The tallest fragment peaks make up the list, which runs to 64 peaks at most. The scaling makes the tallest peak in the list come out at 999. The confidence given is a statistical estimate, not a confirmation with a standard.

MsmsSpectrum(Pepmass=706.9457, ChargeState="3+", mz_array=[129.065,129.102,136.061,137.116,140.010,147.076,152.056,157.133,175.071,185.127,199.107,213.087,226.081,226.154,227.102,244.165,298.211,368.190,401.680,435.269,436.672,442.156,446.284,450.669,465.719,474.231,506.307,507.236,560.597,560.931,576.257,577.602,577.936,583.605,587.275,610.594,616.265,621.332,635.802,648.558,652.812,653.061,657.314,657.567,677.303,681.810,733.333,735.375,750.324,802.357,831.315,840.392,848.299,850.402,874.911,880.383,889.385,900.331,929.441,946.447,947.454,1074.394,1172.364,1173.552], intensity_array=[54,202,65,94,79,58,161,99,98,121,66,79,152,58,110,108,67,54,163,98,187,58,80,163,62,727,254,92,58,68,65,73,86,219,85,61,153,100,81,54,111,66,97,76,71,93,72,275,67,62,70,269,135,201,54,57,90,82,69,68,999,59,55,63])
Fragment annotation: 185.127 = y1 +R[Label:13C(6)15N(4)]; 298.211 = y2 +L; 435.269 = y3 +H; 506.307 = y4 +A; 621.332 = y5 +D; 735.375 = y6 +N; 368.190 = y6^2+; 850.402 = y7 +D; 947.454 = y8 +P; 474.231 = y8^2+; 1173.552 = y10 +PE; 587.275 = y10^2+; 889.385 = y14^2+; 175.071 = b2 +SS; 1172.364 = b9; 929.441 = y8-H2O; 465.719 = y8-NH3^2+; 840.392 = y14-H3PO4^2+; 880.383 = y14-H2O^2+; 848.299 = b7-H3PO4; 1074.394 = b9-H3PO4; 147.076 = a2; 199.107 = PE-CO internal; 213.087 = PD internal; 227.102 = PE internal; 442.156 = PDND internal; 831.315 = PC[Carbamidomethyl]R[Label:13C(6)15N(4)]T[Phospho]PE internal
Possible peptides:
1) SSS[Phospho]PC[Carbamidomethyl]R[Label:13C(6)15N(4)]T[Phospho]PEPDNDAHLR[Label:13C(6)15N(4)]: 90%
2) S[Phospho]SSPC[Carbamidomethyl]R[Label:13C(6)15N(4)]T[Phospho]PEPDNDAHLR[Label:13C(6)15N(4)]: 5%
The doubt is over which residue is modified.
Elemental formula: C65[13C]12H125N19[15N]8O36P2S
Monoisotopic mass: 2117.8142 Da
Share of listed intensity explained: 55%
Cleavages seen: 11 of 16
Protein: Ubiquitin carboxyl-terminal hydrolase 20 (USP20, Q9Y2K6)
Location: 371-387
Species: Homo sapiens
Order taken from the database: P4-T7, P8-E9

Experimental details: Taxon: Homo sapiens. The peptides were measured on Orbitrap Fusion.